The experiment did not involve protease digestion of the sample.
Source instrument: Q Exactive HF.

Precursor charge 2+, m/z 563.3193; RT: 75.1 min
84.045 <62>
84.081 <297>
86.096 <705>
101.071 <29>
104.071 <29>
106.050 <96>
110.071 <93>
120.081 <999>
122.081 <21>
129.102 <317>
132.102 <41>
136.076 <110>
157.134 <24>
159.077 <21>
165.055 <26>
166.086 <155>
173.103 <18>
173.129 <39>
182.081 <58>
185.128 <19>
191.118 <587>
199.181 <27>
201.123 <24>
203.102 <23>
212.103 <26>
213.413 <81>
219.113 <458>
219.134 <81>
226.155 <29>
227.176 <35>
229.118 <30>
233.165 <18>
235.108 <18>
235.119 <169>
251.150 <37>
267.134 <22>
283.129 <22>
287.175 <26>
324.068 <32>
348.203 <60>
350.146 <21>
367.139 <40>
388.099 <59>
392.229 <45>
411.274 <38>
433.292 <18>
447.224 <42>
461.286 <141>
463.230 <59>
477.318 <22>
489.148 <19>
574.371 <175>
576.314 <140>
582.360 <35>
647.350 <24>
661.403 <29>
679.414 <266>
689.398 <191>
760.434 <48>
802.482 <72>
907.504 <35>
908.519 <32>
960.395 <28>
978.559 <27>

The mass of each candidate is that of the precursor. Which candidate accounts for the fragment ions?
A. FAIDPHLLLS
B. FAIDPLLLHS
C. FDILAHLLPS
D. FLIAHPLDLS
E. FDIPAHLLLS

Candidate A. The matched b and y ions number 8 for A, 6 for B, 3 for C, 4 for D and 5 for E.

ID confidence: fairly high
Close rivals: DLPHLLAFLS (very low)
Labelled peaks (first sequence):
m/z 86.096: Imm-L/I
m/z 106.050: y_1
m/z 110.071: Imm-H
m/z 120.081: Imm-F
m/z 157.134: int(AI-CO)
m/z 185.128: int(AI)
m/z 191.118: a_2
m/z 199.181: int(LL-CO)
m/z 201.123: y_2-H2O
m/z 219.113: b_2
m/z 219.134: y_2
m/z 227.176: int(LL)
m/z 229.118: int(ID)
m/z 235.119: int(PH)
m/z 251.150: int(HL)
m/z 348.203: int(PHL)
m/z 350.146: int(DPH)
m/z 447.224: b_4
m/z 461.286: int(PHLL)
m/z 463.230: int(IDPH)
m/z 477.318: int(HLLL)
m/z 574.371: int(PHLLL)
m/z 582.360: y_5
m/z 661.403: y_6-H2O
m/z 679.414: y_6
m/z 907.504: b_8
m/z 978.559: y_9